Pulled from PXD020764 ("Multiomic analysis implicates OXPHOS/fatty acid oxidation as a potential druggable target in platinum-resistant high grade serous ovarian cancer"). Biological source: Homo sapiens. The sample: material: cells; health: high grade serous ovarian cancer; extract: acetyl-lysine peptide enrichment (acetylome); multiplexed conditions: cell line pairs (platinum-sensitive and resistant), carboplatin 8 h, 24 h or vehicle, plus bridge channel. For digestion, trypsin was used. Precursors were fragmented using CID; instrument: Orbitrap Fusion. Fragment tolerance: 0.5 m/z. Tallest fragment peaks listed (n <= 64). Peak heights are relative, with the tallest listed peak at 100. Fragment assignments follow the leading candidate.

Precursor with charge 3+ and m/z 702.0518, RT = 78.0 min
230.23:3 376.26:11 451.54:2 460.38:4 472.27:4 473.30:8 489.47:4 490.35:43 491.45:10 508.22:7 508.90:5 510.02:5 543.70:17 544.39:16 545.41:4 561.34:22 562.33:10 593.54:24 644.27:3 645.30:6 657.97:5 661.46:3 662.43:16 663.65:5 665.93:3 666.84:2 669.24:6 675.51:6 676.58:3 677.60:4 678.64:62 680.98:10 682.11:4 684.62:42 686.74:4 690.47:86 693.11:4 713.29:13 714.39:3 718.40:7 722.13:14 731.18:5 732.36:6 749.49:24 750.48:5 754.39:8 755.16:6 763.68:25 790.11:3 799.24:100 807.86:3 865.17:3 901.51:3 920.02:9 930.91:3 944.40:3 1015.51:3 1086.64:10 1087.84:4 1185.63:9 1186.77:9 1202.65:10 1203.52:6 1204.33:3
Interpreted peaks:
y1	376.26
y2	490.35
y3	561.34
y4	662.43
y5	749.49
y6(2+)	460.38
b4	718.40
b6	944.40
b7	1015.51
b8	1086.64
b9	1185.63
b9(2+)	593.54
b10(2+)	678.64
b11(2+)	722.13
b13(2+)	807.86
b14(2+)	865.17
y2-NH3	473.30
y6-H2O	901.51
b12-H2O(2+)	763.68
b13-H2O(2+)	799.24
a4	690.47
b8(2+) or y13-H2O(3+)	543.70
y2+i	491.45
y3+i	562.33
Putative peptide: (+229.16)-IDEMPEAAVK(+42.01)STANK(+229.16) (secure, 99%)
Modifications: a TMT 6/10/11-plex tag on the N-terminus, acetylation on K10 and a TMT 6/10/11-plex tag on K15
Elemental formula: C85[13C]8H156N20[15N]2O30S
Calculated monoisotopic mass: 2103.1288 Da
Error: +2.3 ppm
Share of listed intensity explained: 67%
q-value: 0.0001
Source protein: Hepatoma-derived growth factor (HDGF, P51858)
Residues whose order the peaks leave open: I1-M4, P5-E6